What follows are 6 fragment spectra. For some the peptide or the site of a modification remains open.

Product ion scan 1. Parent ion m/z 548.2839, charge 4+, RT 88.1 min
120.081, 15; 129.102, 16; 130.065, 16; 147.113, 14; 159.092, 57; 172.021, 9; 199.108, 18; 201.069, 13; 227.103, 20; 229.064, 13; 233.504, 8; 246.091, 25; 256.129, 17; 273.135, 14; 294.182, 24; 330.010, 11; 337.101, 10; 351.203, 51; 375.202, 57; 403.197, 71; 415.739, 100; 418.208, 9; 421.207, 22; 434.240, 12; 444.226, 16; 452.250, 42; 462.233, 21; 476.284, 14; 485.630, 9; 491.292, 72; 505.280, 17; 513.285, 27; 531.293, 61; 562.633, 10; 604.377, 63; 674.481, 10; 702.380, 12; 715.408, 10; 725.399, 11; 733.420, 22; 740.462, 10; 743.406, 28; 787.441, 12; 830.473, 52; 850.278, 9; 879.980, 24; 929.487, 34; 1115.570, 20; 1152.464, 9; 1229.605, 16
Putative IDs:
1) MNWWGRLVTTDPEISTRK	highly likely
Peak assignments: 415.739 y7²⁺ | 491.292 y4 | 604.377 y5 | 159.092 Imm-W | 830.473 y7 | 246.091 b2 | 294.182 y5-NH3²⁺ | 879.980 y15²⁺ | 733.420 y6 | 129.102 y1-H2O | 147.113 y1 | 229.064 b2-NH3 | 715.408 y6-H2O

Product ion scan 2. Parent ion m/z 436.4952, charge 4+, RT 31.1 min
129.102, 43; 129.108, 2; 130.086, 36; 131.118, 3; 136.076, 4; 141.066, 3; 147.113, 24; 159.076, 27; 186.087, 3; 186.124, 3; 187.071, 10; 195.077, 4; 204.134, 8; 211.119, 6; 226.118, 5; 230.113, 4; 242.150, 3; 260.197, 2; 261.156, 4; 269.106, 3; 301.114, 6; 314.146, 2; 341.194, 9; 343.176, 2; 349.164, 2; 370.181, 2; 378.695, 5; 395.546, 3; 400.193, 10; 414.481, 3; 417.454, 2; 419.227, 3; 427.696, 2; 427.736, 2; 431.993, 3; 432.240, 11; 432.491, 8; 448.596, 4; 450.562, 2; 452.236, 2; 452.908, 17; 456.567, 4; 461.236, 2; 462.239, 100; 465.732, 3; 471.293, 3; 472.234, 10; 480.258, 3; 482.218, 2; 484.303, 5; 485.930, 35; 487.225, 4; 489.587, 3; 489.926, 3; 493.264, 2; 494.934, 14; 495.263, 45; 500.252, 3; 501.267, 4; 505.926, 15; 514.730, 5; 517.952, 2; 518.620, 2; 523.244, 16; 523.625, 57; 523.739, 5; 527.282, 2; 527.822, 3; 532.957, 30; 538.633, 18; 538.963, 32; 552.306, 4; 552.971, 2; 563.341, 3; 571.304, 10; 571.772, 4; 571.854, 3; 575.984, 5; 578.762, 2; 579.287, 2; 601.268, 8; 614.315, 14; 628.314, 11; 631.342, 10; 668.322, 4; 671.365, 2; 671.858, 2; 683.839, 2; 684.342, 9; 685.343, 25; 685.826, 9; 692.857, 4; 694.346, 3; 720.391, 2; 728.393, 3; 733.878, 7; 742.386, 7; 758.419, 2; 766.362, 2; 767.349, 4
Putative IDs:
1) ARGDSNASLRRAEVIK	more likely than not
Peak assignments: 462.239 b13³⁺ | 495.263 b14³⁺ | 129.102 y1-H2O | 130.086 y1-NH3 | 532.957 b15³⁺ | 147.113 y1 | 432.240 prec-NH3⁴⁺ | 400.193 b4 | 684.342 b13-NH3²⁺ | 432.491 prec-NH3⁴⁺+i | 601.268 b6 | 733.878 b14-NH3²⁺ | 742.386 b14²⁺ | 211.119 b2-NH3 | 484.303 y8-NH3²⁺ | 448.596 y12³⁺ | 692.857 b13²⁺ | 487.225 b5 | 431.993 prec-H2O⁴⁺ | 527.822 y9-NH3²⁺ | 563.341 y10-NH3²⁺ | 419.227 b12³⁺ | 395.546 b11³⁺ | 571.854 y10²⁺ | 260.197 y2 | 758.419 y14²⁺

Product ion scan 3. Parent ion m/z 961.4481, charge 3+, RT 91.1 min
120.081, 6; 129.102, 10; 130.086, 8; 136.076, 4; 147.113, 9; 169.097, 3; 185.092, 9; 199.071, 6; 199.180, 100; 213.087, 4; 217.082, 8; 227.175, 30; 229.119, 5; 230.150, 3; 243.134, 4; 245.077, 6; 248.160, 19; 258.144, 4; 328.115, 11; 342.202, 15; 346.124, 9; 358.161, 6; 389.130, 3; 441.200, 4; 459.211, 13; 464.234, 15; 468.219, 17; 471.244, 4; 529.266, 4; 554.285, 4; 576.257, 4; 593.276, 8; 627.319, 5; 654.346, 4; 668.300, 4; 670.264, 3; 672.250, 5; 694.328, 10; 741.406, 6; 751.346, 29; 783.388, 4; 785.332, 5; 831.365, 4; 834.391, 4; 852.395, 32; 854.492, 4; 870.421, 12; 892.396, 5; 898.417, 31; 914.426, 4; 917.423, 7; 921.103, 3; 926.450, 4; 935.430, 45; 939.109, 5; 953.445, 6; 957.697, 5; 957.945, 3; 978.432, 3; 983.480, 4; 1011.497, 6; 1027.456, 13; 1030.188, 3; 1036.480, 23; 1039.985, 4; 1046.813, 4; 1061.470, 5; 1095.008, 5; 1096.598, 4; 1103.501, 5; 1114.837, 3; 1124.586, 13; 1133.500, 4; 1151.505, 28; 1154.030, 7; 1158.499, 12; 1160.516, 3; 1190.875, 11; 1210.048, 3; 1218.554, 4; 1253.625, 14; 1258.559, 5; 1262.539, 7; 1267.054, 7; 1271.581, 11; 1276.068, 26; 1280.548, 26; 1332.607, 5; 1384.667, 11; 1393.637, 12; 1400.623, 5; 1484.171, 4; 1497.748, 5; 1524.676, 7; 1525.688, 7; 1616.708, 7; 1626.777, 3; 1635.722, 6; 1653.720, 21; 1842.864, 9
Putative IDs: no confident match

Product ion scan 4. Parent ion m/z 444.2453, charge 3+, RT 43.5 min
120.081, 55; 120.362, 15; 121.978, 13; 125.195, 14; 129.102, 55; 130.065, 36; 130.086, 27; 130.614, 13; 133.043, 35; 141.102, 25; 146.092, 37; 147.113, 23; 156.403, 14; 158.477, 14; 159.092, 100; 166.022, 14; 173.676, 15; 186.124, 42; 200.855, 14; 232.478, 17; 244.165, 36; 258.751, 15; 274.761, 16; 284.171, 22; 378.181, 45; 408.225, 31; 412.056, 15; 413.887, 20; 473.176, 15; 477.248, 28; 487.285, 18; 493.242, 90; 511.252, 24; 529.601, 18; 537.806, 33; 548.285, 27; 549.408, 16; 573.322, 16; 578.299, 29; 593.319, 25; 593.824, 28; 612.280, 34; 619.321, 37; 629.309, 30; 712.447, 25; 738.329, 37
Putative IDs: unknown

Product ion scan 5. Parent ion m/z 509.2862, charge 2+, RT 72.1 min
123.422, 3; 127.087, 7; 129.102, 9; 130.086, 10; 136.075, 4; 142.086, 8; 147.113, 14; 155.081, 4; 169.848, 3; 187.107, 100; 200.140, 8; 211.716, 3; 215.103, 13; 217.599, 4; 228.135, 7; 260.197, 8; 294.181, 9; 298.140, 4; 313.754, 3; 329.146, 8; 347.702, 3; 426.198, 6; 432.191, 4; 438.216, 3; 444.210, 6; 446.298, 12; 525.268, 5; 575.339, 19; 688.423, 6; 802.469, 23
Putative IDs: no peptide assigned

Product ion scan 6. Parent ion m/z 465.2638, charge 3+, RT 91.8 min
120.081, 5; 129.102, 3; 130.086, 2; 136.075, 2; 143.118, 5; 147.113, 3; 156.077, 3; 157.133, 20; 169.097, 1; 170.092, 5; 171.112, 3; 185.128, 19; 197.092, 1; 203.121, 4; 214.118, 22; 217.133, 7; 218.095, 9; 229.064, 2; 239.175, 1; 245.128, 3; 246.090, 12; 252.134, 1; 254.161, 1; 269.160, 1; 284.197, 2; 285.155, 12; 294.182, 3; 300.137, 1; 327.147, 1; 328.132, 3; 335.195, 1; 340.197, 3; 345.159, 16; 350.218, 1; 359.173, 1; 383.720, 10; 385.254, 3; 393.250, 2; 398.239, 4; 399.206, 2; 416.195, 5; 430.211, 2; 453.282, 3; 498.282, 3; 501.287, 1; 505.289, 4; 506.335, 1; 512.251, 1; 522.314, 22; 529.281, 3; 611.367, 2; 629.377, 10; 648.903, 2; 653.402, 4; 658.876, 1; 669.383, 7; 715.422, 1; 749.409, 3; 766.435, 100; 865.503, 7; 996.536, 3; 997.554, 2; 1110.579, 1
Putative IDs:
1) GLGLGMVK[+114.0429]YLTK	less likely
Peak assignments: 766.435 y5 | 383.720 y5²⁺ | 865.503 y6 | 143.118 a2 | 398.239 b5 | 749.409 y5-NH3 | 147.113 y1 | 129.102 y1-H2O | 171.112 b2 | 529.281 b6 | 996.536 y7 | 136.075 Imm-Y | 130.086 y1-NH3 | 284.197 internal-LGL | 359.173 internal-GLGM

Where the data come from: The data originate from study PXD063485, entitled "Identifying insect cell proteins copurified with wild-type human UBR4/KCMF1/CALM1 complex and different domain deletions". This one is from Trichoplusia ni. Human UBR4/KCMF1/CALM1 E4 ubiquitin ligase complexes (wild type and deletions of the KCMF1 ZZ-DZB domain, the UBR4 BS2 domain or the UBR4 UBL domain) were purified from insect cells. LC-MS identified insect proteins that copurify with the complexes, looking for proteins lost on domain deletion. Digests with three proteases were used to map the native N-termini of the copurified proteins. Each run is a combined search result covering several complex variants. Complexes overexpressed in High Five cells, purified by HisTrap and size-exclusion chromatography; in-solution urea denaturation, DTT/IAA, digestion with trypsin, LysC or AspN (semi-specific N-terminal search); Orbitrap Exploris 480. Sample details: strain: High Five cells; material: purified recombinant human UBR4/KCMF1/CALM1 complex with copurified insect proteins; extract: HisTrap affinity and size-exclusion purification. The peptides come from proteins digested with trypsin. These are HCD spectra acquired on Orbitrap Exploris 480.